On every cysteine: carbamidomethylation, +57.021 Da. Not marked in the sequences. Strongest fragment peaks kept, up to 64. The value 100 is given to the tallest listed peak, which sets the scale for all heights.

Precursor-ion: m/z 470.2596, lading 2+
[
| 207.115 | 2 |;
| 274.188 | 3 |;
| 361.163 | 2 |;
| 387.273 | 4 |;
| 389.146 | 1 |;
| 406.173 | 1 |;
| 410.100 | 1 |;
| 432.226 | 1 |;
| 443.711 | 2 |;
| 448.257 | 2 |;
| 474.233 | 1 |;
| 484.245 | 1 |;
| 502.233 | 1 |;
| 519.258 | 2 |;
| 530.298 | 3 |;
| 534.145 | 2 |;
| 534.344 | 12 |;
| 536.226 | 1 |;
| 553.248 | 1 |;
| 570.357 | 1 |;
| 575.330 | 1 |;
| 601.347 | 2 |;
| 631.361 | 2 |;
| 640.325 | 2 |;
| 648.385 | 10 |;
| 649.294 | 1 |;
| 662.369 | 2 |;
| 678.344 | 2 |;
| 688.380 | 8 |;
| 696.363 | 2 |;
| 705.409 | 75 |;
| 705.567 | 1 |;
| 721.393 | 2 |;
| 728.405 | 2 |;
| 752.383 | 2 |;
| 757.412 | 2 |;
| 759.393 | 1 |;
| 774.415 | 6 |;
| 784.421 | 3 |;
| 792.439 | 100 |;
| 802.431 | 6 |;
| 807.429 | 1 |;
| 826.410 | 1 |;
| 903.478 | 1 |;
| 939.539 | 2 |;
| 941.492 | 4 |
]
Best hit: FSGNFLVR, 0.99
Precursor error: +7.7 ppm | Explained intensity: 77% | Neutral mass: 938.505 Da | Stretches of unproven order: V7-R8
Peak identities:
- 207.115: a2+
- 274.188: y2+
- 387.273: y3+
- 389.146: b4-NH3+
- 406.173: b4+
- 432.226: GNFL internal
- 534.344: y4+
- 553.248: b5+
- 631.361: y5-NH3+
- 648.385: y5+
- 649.294: b6-NH3+
- 688.380: y6-NH3+
- 705.409: y6+
- 792.439: y7+

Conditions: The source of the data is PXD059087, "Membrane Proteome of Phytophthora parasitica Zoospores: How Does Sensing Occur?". Material from Phytophthora nicotianae was analysed. Conditions of this sample: material: zoospore flagella membrane fraction; time: zoospore stage; medium: V8 liquid medium, then 2% water agar for 7 days, zoospores released in water; extract: membrane-enriched (Mem-PER), SDS-PAGE gel band in-gel tryptic digest. For digestion, trypsin was used. MS/MS acquired on timsTOF Pro.